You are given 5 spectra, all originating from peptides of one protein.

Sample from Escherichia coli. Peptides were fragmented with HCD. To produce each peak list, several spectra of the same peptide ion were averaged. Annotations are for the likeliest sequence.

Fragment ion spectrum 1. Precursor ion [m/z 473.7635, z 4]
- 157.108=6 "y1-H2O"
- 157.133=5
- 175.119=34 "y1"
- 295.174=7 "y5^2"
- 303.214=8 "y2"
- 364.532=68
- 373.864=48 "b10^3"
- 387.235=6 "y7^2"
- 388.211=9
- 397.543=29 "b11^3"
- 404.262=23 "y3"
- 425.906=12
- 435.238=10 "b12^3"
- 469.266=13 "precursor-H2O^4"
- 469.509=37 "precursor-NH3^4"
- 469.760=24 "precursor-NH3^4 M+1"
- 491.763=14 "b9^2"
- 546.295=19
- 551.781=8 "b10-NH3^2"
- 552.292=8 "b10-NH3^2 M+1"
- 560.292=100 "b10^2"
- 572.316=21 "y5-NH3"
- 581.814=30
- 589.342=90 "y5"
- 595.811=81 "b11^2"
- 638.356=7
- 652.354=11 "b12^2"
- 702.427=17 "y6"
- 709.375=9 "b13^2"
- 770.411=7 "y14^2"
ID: RPVTGNNRSHALNATKR
ID confidence: 0.99
Lower-ranked matches: none close

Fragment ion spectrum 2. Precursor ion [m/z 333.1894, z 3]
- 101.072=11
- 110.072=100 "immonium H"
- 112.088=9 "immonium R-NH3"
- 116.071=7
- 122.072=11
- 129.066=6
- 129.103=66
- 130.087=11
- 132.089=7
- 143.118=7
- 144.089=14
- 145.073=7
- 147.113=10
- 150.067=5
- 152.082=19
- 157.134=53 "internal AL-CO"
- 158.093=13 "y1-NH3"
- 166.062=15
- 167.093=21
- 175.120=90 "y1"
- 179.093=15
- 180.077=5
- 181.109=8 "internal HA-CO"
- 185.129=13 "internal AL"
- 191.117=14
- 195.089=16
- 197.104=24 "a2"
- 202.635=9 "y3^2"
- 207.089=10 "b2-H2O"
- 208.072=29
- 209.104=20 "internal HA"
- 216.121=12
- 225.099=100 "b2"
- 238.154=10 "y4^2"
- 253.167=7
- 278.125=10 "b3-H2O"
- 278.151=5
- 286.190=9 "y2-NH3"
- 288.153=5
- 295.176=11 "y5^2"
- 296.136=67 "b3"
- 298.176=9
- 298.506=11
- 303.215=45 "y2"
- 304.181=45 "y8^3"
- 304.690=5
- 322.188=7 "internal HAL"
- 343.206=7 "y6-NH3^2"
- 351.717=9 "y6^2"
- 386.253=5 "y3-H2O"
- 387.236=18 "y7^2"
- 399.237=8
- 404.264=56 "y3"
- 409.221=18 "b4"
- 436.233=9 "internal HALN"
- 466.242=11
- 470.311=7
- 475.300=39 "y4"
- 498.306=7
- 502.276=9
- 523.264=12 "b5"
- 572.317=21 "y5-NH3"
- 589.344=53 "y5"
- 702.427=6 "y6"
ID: SHALNATKR
ID confidence: 0.99
Lower-ranked matches: none close

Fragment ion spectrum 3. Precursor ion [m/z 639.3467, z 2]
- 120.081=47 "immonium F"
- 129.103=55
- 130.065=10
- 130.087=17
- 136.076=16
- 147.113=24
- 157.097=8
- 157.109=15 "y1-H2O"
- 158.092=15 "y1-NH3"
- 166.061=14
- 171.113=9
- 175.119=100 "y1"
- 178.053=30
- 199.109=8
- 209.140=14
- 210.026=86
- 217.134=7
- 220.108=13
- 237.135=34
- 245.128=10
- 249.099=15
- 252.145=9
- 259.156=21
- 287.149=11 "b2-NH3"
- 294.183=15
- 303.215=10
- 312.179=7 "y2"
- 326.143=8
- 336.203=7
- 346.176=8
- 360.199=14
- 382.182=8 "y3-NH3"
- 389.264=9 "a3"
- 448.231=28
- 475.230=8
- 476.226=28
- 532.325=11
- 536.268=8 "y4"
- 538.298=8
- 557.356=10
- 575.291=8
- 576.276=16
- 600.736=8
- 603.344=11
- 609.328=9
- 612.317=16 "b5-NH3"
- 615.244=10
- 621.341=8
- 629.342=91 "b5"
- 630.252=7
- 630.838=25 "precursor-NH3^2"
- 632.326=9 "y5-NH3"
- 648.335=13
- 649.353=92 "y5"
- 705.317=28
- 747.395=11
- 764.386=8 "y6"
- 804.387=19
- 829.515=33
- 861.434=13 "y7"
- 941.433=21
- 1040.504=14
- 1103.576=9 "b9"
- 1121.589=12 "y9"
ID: RFLPN[+0.9840]LHSHR
ID confidence: 0.99
Lower-ranked matches: none close

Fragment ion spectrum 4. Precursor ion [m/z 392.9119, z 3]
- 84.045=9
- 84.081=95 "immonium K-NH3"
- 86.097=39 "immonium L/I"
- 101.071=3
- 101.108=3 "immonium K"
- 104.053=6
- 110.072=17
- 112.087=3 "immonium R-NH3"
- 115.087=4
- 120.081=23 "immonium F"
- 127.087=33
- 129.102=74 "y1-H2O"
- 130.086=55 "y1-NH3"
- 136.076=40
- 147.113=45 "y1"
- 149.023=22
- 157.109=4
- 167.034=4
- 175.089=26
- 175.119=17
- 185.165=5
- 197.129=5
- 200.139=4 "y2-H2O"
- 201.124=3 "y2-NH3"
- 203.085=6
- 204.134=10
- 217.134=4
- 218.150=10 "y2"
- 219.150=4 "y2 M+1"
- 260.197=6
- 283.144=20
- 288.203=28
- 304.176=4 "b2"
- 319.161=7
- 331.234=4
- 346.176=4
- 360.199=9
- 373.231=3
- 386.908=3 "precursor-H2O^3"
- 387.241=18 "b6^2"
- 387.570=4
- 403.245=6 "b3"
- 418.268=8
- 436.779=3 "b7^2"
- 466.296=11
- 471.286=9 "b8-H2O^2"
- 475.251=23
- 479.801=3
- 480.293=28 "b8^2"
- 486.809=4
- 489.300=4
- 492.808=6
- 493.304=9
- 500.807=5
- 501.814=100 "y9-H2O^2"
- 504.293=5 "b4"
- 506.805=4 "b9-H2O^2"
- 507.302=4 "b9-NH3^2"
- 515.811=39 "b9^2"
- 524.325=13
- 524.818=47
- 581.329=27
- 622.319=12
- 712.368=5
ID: RFVTLRVSAK
ID confidence: 0.99
Lower-ranked matches: none close

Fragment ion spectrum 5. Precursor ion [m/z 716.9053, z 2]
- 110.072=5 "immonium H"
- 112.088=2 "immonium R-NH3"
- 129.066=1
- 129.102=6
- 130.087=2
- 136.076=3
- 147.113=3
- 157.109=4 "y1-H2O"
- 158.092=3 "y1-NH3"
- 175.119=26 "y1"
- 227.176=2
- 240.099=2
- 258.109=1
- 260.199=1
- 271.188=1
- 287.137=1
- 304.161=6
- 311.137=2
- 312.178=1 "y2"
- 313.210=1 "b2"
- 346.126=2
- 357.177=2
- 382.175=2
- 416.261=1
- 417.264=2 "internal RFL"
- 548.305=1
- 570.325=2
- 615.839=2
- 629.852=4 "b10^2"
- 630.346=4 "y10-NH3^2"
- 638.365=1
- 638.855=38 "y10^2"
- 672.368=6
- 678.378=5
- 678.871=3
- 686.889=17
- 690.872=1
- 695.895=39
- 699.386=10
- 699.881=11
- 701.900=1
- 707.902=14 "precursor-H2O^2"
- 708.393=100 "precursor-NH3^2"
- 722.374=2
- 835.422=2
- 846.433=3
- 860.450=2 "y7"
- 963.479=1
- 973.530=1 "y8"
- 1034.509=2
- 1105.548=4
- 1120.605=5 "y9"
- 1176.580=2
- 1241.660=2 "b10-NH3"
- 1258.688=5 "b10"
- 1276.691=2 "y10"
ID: RRFLPNLHSHR
ID confidence: 0.99
Lower-ranked matches: none close

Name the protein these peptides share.
Large ribosomal subunit protein bL28 (rpmB, P0A7M2).

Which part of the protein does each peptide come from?
RPVTGNNRSHALNATKR (11-27), SHALNATKR (19-27), RRFLPNLHSHR (27-37), RFLPNLHSHR (28-37), RFVTLRVSAK (45-54).

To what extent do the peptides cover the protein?
covered=37; length=78 residues; coverage=47%